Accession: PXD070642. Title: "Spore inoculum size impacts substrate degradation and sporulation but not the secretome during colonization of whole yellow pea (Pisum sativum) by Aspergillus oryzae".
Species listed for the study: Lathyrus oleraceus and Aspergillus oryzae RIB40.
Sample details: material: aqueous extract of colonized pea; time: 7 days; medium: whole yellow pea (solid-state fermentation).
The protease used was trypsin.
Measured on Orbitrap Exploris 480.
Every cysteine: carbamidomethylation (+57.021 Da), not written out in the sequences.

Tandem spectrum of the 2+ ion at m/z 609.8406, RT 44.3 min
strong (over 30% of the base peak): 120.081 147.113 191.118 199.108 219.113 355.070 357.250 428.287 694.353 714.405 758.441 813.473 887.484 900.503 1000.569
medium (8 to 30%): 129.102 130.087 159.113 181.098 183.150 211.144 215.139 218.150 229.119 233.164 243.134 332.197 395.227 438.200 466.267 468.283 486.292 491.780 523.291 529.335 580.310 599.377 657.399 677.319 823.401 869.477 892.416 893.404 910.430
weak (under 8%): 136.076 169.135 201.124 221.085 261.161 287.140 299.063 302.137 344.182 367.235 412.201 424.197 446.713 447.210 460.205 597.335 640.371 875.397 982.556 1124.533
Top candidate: AFIETQTPIAK [high, 99%]
Chemical formula: C56H91N13O17
Precursor mass error: +0.9 ppm
Bond coverage: 8 of 10
From protein: glucan 1,4-alpha-glucosidase (AO090003000321, Q2ULP9)
Organism: Aspergillus oryzae
Peptide ends: one end was not made by the enzyme
Residues the ladder does not order: A1-F2, P8-I9
Marked peaks: 120.081 [F immonium] | 129.102 [y1-H2O] | 130.087 [y1-NH3] | 147.113 [y1] | 181.098 [int. TP-H2O] | 183.150 [int. PI-CO] | 191.118 [a2] | 199.108 [int. TP] | 201.124 [y2-NH3] | 211.144 [int. PI] | 215.139 [int. IE-CO] | 218.150 [y2] | 219.113 [b2] | 233.164 [int. FI-CO] | 243.134 [int. IE] | 261.161 [int. FI] | 332.197 [b3] | 344.182 [int. IET] | 428.287 [y4] | 460.205 [int. ETQT] | 491.780 [y9-H2O 2+] | 529.335 [y5] | 640.371 [y6-NH3] | 657.399 [y6] | 758.441 [y7] | 869.477 [y8-H2O] | 887.484 [y8] | 982.556 [y9-H2O] | 1000.569 [y9]